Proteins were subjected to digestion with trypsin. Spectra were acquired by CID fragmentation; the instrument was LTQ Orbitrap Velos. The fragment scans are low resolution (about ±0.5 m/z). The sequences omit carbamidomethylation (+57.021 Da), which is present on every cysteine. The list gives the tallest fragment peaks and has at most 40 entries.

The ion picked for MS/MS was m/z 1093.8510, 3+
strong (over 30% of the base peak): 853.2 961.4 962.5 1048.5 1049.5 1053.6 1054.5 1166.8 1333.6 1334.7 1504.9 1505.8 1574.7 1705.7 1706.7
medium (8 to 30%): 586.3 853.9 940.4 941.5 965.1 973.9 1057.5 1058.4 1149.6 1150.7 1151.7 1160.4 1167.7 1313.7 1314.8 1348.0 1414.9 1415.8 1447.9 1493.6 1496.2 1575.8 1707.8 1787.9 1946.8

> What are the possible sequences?
TLRPVSQSAIIM(+15.99)TCPDCPSTSPYDLSNPR
Reliability: 0.98

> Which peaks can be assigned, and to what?
961.4 -> y8, 1333.6 -> y12, 1053.6 -> b10, 1048.5 -> y9, 1705.7 -> y15, 1166.8 -> b11, 1504.9 -> b27++, 1334.7 -> y12 M+1, 962.5 -> y8 M+1, 1706.7 -> y15 M+1, 853.2 -> y15++, 1054.5 -> b10 M+1, 1574.7 -> b14, 1049.5 -> y9 M+1, 1447.9 -> b26++, 1057.5 -> y18++, 940.4 -> b9, 1575.8 -> b14 M+1, 1167.7 -> b11 M+1, 1493.6 -> y13, 1946.8 -> b17, 1160.4 -> b21++, 1348.0 -> b24++ or y24-H2O++, 1414.9 -> b13, 1149.6 -> y10, 1415.8 -> b13 M+1, 973.9 -> b17++, 941.5 -> b9 M+1, 586.3 -> y5, 1313.7 -> b12 or y23++, 965.1 -> b17-H2O++